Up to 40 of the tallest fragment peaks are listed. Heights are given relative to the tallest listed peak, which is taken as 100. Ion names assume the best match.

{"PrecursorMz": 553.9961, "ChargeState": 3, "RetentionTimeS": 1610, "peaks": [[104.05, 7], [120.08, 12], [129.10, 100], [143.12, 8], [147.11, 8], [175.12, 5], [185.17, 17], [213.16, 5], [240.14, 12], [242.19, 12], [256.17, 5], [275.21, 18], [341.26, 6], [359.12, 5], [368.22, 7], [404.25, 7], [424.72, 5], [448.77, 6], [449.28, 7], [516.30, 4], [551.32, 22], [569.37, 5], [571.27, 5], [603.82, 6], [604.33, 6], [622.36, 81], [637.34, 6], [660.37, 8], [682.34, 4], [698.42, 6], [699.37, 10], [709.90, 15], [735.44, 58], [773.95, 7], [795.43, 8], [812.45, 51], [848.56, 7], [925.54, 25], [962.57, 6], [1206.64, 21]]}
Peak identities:
129.10,y1-H2O
622.36,y5
735.44,y6
812.45,b7
925.54,b8
551.32,y4
1206.64,y10
275.21,y2
185.17,internal VI-CO
709.90,y12(2+)
242.19,b2
120.08,imm F
147.11,y1
660.37,y11(2+)
795.43,b7-NH3
773.95,y13(2+)
368.22,y6(2+)
404.25,y3
603.82,y10(2+)
698.42,b6
962.57,y8
341.26,b3
213.16,internal VI
359.12,internal DEN
569.37,b5
516.30,y13(3+)
ID: IKVIDENIIAFEKK
Probability: 0.99
Other candidates: none
Formula: C77H130N18O22
Calculated mass: 1658.9607 Da
Error: +3.5 ppm
Intensity explained: 85%
Backbone bonds with an ion: 13 of 13
From protein: Chromosome partition protein Smc (smc1, Q6LXF4)
Location: 817-830
Organism: Methanococcus maripaludis
Precursor neutral mass: 1658.966 Da

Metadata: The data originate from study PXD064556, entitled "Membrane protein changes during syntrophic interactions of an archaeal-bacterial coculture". The study covers Nitratidesulfovibrio vulgaris str. Hildenborough and Methanococcus maripaludis S2. Peptides were generated by digestion with trypsin. Precursors were fragmented using HCD; instrument: Orbitrap Exploris 480.